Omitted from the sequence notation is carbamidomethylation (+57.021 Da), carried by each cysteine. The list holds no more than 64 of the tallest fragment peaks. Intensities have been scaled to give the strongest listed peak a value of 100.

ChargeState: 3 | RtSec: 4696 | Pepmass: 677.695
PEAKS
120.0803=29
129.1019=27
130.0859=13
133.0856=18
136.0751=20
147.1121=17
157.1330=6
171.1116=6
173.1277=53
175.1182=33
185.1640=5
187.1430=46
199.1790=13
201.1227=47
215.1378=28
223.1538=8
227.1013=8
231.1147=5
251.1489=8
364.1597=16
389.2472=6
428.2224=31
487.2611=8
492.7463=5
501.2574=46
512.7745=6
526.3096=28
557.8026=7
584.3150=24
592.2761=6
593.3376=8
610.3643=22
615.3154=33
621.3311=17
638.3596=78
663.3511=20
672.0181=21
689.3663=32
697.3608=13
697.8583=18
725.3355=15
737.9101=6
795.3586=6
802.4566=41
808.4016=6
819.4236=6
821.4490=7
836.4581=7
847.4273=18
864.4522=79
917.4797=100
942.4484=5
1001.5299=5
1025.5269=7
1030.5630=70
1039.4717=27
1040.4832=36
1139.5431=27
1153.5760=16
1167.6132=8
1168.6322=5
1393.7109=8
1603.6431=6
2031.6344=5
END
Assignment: [+43.0058]-REVPIPEHIDIYHLTR - 0.99
PTMs: carbamylation on the N-terminus
Matched intensity: 66%
Organism: Homo sapiens
Observed mass: 2030.063 Da
Fragment annotation: 136.08 (Imm-Y), 175.12 (y1), 187.14 (internal LT-CO), 215.14 (internal LT), 223.15 (internal HI-CO), 227.10 (internal PE), 251.15 (internal HI), 364.16 (internal PEH), 389.25 (y3), 428.22 (b3), 492.75 (b8-NH3++), 501.26 (b8++), 526.31 (y4), 557.80 (b9++), 584.32 (y9++), 610.36 (a5), 615.32 (b10++), 621.33 (b5-NH3), 638.36 (b5), 663.35 (b11-NH3++), 672.02 (parent-NH3+++), 689.37 (y5), 697.36 (y11++), 697.86 (y11++ M+1), 802.46 (y6), 836.46 (a7), 847.43 (b7-NH3), 864.45 (b7), 917.48 (y7), 1030.56 (y8), 1167.61 (y9), 1393.71 (y11)

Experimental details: organism=Homo sapiens. Conditions of this sample: run type: fraction series; strain: HEK293; material: cells; dose: 1 mg peptide; fraction: 03. Proteolysis was carried out with trypsin. The fragments were produced by HCD.